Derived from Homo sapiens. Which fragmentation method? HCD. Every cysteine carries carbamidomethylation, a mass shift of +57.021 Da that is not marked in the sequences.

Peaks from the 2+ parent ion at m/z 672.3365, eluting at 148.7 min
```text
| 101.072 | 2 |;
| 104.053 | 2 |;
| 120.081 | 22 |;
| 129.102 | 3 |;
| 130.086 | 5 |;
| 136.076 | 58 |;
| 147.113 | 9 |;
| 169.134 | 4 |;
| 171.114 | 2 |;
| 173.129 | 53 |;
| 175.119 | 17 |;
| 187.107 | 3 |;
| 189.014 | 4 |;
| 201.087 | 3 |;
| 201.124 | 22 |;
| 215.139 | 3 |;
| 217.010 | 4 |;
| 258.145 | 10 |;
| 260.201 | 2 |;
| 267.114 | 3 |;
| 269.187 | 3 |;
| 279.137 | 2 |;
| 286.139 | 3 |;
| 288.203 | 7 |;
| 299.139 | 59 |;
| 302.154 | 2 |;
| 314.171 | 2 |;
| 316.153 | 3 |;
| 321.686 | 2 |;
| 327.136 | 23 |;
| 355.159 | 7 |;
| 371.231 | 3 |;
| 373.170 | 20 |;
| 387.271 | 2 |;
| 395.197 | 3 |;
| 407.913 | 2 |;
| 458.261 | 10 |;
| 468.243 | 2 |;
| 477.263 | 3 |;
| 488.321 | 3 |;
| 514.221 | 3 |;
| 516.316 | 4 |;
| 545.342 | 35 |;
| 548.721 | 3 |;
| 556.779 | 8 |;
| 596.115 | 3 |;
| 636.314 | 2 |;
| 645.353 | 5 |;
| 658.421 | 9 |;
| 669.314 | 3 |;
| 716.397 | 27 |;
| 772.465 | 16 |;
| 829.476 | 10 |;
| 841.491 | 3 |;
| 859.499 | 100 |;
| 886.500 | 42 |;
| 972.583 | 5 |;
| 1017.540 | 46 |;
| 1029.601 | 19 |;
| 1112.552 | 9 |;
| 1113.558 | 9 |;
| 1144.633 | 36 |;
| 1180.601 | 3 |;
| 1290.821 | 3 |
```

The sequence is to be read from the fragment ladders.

At charge 2+, a precursor m/z of 672.3365 gives a neutral mass of 1342.658 Da.

For the y series, read from the C-terminus and start from water plus a proton (19.018):
y1 175.119: +156.101 = R
y3 387.271: +212.152 = possibly L/I + V
y4 516.316: +129.045 = E
y5 645.353: +129.037 = E
y6 716.397: +71.044 = A
y7 829.476: +113.079 = L/I
y8 886.500: +57.024 = G
y9 1017.540: +131.040 = M
y10 1180.601: +163.061 = Y
Final y -> MH+: 163.06 = Y

Combined: YYMGLAEE[gap 212.152]R. These steps give only the mass of each gap. L stands for leucine or isoleucine, which have the same mass.

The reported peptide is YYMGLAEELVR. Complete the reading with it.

Gap 212.152 -> LV (212.152)
Peptide mass: 1342.659 Da (calculated).

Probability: 98%
Peak annotations: imm M (104.053), imm Y (136.076), y1 (175.119), a2 (299.139), internal-MGL (302.154), internal-LAE (314.171), b2 (327.136), y3 (387.271), y4 (516.316), y5 (645.353), y6 (716.397), y7 (829.476), y8 (886.500), y9 (1017.540), y10 (1180.601)